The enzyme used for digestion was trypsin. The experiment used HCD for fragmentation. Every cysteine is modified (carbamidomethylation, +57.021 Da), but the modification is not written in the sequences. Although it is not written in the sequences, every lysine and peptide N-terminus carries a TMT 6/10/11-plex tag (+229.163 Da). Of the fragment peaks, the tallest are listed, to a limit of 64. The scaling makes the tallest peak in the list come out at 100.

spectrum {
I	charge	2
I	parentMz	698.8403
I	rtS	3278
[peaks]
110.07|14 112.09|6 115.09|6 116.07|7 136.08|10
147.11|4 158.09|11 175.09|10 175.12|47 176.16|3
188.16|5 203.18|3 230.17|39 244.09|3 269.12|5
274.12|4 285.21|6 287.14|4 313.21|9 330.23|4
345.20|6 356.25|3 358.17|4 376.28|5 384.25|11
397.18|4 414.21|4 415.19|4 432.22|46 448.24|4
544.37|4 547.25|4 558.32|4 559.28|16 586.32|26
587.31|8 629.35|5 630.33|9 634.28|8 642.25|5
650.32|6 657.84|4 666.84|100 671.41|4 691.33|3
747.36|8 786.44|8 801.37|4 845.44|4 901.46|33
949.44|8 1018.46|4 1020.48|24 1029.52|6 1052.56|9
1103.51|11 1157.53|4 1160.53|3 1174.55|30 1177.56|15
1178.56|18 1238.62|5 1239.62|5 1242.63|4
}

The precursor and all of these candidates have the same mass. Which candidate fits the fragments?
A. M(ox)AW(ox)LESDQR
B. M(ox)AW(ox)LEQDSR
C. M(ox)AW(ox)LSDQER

(C)

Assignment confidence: good
Fragment ions:
  175.12 y1
  432.22 y3
  547.25 y4
  634.28 y5
  747.36 y6
  949.44 y7
  1020.48 y8
  448.24 b2
  650.32 b3
  158.09 y1-NH3
  287.14 y2-NH3
  414.21 y3-H2O
  415.19 y3-NH3
  384.25 b2-CH4SO
  586.32 b3-CH4SO
  786.44 b5-CH4SO
  901.46 b6-CH4SO
  1029.52 b7-CH4SO
  666.84 precursor-CH4SO++
  112.09 imm. R-NH3
  230.17 whole tag